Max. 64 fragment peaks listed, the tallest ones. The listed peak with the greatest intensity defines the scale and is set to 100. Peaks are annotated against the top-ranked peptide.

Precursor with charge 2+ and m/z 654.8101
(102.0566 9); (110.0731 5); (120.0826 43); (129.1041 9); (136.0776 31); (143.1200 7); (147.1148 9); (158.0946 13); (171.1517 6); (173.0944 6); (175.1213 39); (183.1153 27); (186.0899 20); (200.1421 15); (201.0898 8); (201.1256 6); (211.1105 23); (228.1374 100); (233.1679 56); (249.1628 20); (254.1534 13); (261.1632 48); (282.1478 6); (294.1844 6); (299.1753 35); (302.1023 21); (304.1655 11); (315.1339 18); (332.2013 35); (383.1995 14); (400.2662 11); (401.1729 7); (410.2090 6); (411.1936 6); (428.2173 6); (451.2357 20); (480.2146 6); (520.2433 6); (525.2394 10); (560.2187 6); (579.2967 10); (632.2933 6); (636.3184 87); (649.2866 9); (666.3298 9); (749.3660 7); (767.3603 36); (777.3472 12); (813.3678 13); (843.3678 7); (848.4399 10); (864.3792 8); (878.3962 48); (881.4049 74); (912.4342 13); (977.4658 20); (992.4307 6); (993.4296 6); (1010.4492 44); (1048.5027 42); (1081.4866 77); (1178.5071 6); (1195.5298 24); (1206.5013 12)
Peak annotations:
y_1 175.1213
y_2 304.1655
y_3 451.2357
y_4 579.2967
y_5 636.3184
y_6 767.3603
y_7 881.4049
y_8 1010.4492
y_9 1081.4866
y_10 1195.5298
b_2 228.1374
b_3 299.1753
b_4 428.2173
y_1-NH3 158.0946
y_7-NH3 864.3792
y_8-H2O 992.4307
y_8-NH3 993.4296
y_10-NH3 1178.5071
b_2-NH3 211.1105
b_3-NH3 282.1478
b_4-H2O 410.2090
b_4-NH3 411.1936
b_5-NH3 525.2394
a_2 200.1421
int(AE-CO) 173.0944
int(NA) 186.0899
int(AE) 201.0898
int(NAE) 315.1339
Imm-E 102.0566
Imm-F 120.0826
Top hit: INAENMGQFER
Probability correct: 99%
Molecular formula: C54H85N17O19S | Calculated mass: 1307.5928 Da | Error: +9.8 ppm | Matched intensity: 58% | Protein match: Fe-S cluster assembly protein SufB (sufB, A0AAW9K441) | Observed mass: 1307.606 Da

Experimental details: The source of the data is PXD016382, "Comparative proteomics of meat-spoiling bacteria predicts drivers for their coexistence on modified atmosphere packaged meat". Sample conditions: material: bacterial cells; medium: meat simulation medium; time: exponential growth phase. Enzymatic digestion was performed using trypsin. Run on Q Exactive HF-X, fragmented with HCD.